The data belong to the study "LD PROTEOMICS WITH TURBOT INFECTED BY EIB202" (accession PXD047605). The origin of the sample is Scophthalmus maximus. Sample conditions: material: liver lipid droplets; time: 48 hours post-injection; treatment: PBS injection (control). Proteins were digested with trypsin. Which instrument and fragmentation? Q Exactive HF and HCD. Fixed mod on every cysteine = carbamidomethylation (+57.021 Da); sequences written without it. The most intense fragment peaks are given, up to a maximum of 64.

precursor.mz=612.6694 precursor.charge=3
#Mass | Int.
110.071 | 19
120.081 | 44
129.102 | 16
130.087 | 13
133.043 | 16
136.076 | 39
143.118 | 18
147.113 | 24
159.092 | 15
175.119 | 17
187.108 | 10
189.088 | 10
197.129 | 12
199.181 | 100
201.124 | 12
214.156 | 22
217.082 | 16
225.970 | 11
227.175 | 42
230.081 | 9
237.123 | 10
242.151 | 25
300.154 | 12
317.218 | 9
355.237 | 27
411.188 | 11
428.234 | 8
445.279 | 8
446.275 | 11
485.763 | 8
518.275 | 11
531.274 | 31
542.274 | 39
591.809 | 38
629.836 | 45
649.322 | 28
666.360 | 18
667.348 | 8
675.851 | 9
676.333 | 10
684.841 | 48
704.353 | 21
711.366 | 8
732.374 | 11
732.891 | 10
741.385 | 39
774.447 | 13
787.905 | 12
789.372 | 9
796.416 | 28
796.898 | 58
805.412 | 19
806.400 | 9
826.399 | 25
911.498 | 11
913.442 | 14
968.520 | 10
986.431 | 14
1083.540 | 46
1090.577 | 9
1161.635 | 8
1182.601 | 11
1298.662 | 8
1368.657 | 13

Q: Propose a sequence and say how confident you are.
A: IIQLADVN(+0.98)GHSLEQGLK
Estimated confidence: very high

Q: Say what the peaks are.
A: 199.181 [a2], 796.898 [y15-NH3^2], 684.841 [y13^2], 1083.540 [y10], 227.175 [b2], 741.385 [y14^2], 542.274 [y10^2], 591.809 [y11^2], 649.322 [y12^2], 796.416 [y15-H2O^2], 355.237 [b3], 242.151 [internal IQ], 147.113 [y1], 214.156 [internal IQ-CO], 805.412 [y15^2], 110.071 [immonium H], 129.102 [y1-H2O], 130.087 [y1-NH3], 201.124 [internal SL], 300.154 [internal LAD], 911.498 [y8], 732.374 [y14-H2O^2], 1182.601 [y11], 676.333 [y13-NH3^2], 968.520 [y9], 317.218 [y3], 445.279 [y4]

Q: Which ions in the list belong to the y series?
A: y1, y3, y4, y8, y9, y10, y11, y12, y13, y14 and y15.

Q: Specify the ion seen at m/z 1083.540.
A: The m/z 1083.540 peak is y10, meaning the last 10 residues (NGHSLEQGLK), charge 1+.